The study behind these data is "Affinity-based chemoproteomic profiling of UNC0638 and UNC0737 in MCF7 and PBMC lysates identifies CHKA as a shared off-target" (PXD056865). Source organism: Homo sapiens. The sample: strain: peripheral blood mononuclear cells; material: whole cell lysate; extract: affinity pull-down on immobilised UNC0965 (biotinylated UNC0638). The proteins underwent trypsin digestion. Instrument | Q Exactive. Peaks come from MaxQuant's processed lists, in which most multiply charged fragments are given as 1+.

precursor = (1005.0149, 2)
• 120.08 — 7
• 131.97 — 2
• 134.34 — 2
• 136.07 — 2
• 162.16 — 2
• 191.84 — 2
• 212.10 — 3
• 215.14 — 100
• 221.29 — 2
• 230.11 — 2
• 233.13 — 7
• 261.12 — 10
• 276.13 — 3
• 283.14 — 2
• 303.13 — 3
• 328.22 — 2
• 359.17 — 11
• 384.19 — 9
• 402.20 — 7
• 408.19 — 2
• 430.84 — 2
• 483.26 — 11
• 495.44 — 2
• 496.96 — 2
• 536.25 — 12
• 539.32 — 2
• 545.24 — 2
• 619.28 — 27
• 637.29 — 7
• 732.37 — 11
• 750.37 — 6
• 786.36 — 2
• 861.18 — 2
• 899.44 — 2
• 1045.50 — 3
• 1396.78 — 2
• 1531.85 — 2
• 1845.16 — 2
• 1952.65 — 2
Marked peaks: y2 +PV 215.14, y3 +L 328.22, b4 402.20, b10 1045.50, y5-H2O 539.32, b4-H2O 384.19, b5-H2O 483.26, b8-H2O 786.36, b9-H2O 899.44, internal QT-H2O 212.10, internal QT 230.11, internal PY-CO 233.13, internal PY 261.12, internal FQ 276.13, internal TNS 303.13, internal PYF 408.19, internal QPYF 536.25, internal PYFQT 637.29, immonium F 120.08, immonium Y 136.07
Possible peptides:
#1 VTNSVSSELQPYFQTLPV (60%)
#2 something else (40%)